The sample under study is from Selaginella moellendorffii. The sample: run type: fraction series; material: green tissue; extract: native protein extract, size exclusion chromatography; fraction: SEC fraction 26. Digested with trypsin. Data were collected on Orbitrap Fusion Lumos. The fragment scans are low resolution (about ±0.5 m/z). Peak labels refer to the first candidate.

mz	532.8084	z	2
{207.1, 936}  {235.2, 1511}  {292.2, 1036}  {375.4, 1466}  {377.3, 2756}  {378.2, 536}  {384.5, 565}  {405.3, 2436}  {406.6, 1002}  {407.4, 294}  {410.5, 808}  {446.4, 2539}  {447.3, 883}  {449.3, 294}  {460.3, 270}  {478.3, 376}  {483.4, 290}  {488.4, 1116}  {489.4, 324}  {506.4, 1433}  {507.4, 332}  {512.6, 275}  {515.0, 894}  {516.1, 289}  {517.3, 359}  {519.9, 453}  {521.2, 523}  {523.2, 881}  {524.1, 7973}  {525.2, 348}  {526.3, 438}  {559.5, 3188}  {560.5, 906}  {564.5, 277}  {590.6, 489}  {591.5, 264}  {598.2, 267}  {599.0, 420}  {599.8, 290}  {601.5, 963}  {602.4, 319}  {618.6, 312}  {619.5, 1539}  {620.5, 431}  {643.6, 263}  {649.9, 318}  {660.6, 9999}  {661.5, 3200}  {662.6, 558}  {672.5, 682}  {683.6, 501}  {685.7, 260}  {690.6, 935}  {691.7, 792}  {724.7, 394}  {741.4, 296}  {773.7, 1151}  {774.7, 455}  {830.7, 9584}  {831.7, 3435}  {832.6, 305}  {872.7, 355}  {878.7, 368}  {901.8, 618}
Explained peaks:
mz,ion
375.4,y3 +TVR
446.4,y4 +A
559.5,y5 +L
660.6,y6 +T
773.7,y7 +L
830.7,y8 +G
901.8,y9 +A
235.2,b2 +YA
292.2,b3 +G
405.3,b4 +L
506.4,b5 +T
619.5,b6 +L
690.6,b7 +A
643.6,y6-NH3
488.4,b5-H2O
601.5,b6-H2O
672.5,b7-H2O
872.7,b9-H2O
207.1,a2
377.3,a4
524.1,prec-H2O 2+
447.3,y4 iso1
489.4,b5-H2O iso1
507.4,b5 iso1
560.5,y5 iso1
602.4,b6-H2O iso1
620.5,b6 iso1
661.5,y6 iso1
774.7,y7 iso1
831.7,y8 iso1
Best match: YAGLTLATVR, 0.99
Theoretical neutral mass: 1063.6026 Da
Precursor mass error: -0.3 ppm
Explained intensity: 81%
Bond coverage: 7 of 9
From protein: Carboxypeptidase (SELMODRAFT_271104, D8RU78)
Location: 420-429